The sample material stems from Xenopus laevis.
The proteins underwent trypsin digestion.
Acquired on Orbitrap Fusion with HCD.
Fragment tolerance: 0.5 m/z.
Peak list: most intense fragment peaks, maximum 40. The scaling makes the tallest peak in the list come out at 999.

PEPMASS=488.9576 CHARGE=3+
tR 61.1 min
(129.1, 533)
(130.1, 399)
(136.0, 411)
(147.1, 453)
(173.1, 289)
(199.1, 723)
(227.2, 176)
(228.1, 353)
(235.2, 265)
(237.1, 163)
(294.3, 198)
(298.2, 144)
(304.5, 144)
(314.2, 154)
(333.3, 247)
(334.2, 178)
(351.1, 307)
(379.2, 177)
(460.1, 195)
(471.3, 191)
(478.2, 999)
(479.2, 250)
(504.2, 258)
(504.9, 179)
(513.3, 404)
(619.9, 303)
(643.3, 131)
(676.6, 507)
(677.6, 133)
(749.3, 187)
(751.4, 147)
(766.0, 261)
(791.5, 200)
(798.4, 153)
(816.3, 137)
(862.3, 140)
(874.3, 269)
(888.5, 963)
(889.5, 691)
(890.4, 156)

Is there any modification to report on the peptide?
No modification to report.

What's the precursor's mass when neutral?
1463.851 Da, where the mass equals 3 times (m/z − 1.00728).

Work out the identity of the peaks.
| m/z | ion |
|---|---|
| 478.2 | y(4) |
| 888.5 | y(8) |
| 199.1 | a(2) |
| 889.5 | y(8) M+1 |
| 129.1 | y(1)-H2O |
| 676.6 | y(12)++ |
| 147.1 | y(1) |
| 513.3 | y(9)++ |
| 619.9 | y(11)++ |
| 479.2 | y(4) M+1 |
| 791.5 | y(7) |
| 294.3 | y(2) |
| 460.1 | y(4)-H2O |
| 227.2 | b(2) |

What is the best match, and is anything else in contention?
ILNVHPSLLPSFK
P(correct): 0.99

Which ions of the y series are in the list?
y1, y2, y4, y7, y8, y9, y11 and y12.

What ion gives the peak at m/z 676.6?
The peak at m/z 676.6 is the ion y(12)++, which here means the last 12 residues (LNVHPSLLPSFK), charge 2+.

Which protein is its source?
Trifunctional purine biosynthetic protein adenosine-3 (gart.L, A0A1L8HCS3), residues 912 to 924.

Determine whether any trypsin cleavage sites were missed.
No site was missed.